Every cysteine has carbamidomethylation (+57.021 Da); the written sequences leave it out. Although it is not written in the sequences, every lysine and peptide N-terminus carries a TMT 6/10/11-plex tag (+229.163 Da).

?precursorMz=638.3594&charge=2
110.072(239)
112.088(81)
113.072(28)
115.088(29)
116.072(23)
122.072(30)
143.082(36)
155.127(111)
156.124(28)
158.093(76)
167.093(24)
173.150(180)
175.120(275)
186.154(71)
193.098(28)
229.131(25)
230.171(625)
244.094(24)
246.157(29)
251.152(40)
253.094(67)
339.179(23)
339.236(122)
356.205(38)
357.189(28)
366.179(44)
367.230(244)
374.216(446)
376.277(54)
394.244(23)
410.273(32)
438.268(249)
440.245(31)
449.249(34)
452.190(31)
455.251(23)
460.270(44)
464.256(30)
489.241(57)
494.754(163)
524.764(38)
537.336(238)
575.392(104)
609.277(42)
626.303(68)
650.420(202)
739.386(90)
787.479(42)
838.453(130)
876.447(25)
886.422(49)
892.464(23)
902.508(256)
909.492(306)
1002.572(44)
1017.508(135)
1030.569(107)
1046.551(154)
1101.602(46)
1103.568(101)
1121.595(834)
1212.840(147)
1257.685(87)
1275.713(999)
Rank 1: HAVLHDQAR [near certain]
Monoisotopic mass: 1274.7047 Da
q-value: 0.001
Source protein: 2-oxoglutarate dehydrogenase E1 component (odhA, Q59106)
Neutral mass: 1274.704 Da
Ions assigned: prec+ = 1275.713 | whole tag = 230.171 | y3+ = 374.216 | y8+ = 909.492 | y1+ = 175.120 | b6+ = 902.508 | b2+ = 438.268 | b1+ = 367.230 | Imm-H = 110.072 | b3+ = 537.336 | b4+ = 650.420 | y7+ = 838.453 | a1+ = 339.236 | b7+ = 1030.569 | y6+ = 739.386 | Imm-R-NH3 = 112.088 | y1-NH3+ = 158.093 | y5+ = 626.303 | int. HD = 253.094 | y4+ = 489.241 | b8+ = 1101.602 | int. LHD = 366.179 | a7+ = 1002.572 | y5-NH3+ = 609.277 | b5+ = 787.479 | int. LH = 251.152 | y3-H2O+ = 356.205 | a2+ = 410.273 | int. HDQA = 452.190 | y2+ = 246.157 | y3-NH3+ = 357.189 | y2-NH3+ = 229.131 | int. DQ = 244.094 | b5++ = 394.244 | y8++ = 455.251 | y8-NH3+ = 892.464

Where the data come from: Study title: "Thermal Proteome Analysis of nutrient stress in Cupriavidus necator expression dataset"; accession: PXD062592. The material is from Cupriavidus necator H16. Conditions of this sample: strain: H16; material: cells. Peptides were generated by digestion with trypsin. Acquisition instrument: Q Exactive. The peak lists were processed by MaxQuant, which moves fragments of known charge to their 1+ m/z.